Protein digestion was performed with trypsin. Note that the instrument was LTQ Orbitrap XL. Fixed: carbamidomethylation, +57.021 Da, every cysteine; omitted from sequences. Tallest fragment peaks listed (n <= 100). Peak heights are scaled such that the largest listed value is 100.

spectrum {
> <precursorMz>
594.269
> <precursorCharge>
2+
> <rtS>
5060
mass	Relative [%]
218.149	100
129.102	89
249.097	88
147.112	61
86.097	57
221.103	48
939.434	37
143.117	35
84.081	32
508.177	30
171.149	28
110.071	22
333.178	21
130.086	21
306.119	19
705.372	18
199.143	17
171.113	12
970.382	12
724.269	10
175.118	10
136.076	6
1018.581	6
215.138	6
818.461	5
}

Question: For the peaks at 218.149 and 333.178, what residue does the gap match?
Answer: Taking the difference yields 115.029, in agreement with aspartate (D), residue mass 115.027.

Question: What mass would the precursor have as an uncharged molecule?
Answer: By the relation M = (m/z − 1.00728) × 2, M is 1186.523 Da.

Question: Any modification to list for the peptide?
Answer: Yes. Modification list: cyclisation to pyroglutamate on the N-terminus.

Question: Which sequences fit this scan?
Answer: [-17.0265]-QHGSDFSIDAK (99%)

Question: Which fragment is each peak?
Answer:
y1 +K 147.112
y2 +A 218.149
y3 +D 333.178
y9 939.434
b2 +[-17.0265]-QH 249.097
b3 +G 306.119
b5 +SD 508.177
b9 970.382
y1-H2O 129.102
y1-NH3 130.086
b7-H2O 724.269
a2 221.103
immonium K-NH3 84.081
immonium L/I 86.097
immonium H 110.071

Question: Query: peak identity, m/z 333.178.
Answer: m/z 333.178 is identified as y3, representing the last 3 residues (DAK), charge 1+.

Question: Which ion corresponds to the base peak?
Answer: The peak at m/z 218.149 is y2: the last 2 residues (AK), charge 1+.

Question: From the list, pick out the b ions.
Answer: b2, b3, b5 and b9.